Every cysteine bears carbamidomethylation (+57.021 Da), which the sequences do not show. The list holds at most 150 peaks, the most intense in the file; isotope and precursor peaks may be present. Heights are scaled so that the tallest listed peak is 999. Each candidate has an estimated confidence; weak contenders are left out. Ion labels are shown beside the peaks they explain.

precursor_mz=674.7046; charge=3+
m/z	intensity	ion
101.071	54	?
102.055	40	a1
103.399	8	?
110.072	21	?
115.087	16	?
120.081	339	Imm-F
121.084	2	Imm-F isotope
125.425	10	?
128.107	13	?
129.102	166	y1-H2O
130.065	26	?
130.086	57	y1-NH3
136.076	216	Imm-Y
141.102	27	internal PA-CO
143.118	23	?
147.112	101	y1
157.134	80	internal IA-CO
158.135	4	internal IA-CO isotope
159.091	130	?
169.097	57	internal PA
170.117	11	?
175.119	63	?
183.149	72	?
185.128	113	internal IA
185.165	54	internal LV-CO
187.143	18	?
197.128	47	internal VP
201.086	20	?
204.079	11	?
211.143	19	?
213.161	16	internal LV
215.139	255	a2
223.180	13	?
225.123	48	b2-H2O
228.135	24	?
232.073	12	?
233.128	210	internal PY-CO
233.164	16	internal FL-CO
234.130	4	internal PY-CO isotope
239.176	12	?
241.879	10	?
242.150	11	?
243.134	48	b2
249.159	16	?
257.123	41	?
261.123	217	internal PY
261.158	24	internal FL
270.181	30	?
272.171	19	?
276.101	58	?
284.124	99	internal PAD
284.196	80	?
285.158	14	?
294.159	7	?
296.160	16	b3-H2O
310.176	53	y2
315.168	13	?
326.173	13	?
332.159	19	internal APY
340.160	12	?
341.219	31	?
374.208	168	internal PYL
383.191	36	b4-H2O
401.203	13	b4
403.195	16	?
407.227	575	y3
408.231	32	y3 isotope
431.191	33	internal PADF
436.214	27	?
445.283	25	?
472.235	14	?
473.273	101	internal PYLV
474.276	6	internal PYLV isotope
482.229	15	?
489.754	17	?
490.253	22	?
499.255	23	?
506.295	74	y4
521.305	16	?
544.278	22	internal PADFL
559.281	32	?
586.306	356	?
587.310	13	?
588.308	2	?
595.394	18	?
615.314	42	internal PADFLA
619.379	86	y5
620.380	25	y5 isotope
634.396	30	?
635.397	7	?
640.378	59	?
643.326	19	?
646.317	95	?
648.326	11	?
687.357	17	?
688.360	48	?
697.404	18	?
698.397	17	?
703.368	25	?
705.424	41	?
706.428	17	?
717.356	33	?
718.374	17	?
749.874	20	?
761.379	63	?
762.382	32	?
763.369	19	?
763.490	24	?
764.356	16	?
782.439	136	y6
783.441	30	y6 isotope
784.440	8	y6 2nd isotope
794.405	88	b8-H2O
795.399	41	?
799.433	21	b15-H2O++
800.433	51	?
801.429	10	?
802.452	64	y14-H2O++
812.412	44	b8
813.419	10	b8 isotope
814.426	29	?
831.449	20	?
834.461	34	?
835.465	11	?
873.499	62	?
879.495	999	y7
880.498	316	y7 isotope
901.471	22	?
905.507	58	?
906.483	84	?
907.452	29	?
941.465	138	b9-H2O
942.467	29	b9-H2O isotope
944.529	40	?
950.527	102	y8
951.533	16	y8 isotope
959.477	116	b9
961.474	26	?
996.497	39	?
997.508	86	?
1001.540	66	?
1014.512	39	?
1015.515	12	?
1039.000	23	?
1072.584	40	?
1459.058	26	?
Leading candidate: EIASKPADFLAPYLVPYK
Confidence: almost certain, 99%
Not ruled out: none in contention
Modifications: none
Elemental formula: C98H148N20O26
Theoretical neutral mass: 2021.0874 Da
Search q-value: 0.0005
Species: Drosophila melanogaster
Neutral mass: 2021.092 Da
Likely co-fragmented peptide: RIQLEGETSVAEAINFLK [z=3] - 521.31 y4; 640.38 b5; 705.42 y6; 905.51 y8; 1014.51 b9

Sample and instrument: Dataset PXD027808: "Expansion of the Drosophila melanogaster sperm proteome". Species: Drosophila melanogaster. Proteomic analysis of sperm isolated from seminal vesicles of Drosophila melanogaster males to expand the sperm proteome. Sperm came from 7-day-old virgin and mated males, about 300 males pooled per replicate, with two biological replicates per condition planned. Conditions of this sample: strain: w1118; material: sperm from seminal vesicles; time: 7 days old; medium: cornmeal medium. Enzyme: trypsin. MS/MS acquired on Q Exactive.